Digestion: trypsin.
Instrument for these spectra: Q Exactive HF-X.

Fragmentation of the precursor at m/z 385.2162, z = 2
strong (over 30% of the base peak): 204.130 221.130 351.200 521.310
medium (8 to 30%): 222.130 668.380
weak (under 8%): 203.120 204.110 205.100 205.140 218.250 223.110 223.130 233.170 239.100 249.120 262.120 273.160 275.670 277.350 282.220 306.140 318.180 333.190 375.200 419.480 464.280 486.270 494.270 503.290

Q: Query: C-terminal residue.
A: Residue: lysine (K).

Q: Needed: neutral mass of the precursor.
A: Evaluating 2 × (m/z − 1.00728) gives 768.418 Da.

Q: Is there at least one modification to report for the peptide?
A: Modifications to report: none.

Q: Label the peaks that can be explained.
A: 204.130: y2; 221.130: a2; 249.120: b2; 306.140: b3; 318.180: internal FGL; 333.190: y3-H2O; 351.200: y3; 375.200: internal GLFG; 464.280: y4; 521.310: y5; 668.380: y6

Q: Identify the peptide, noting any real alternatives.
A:
1. TFGLFGK, 0.95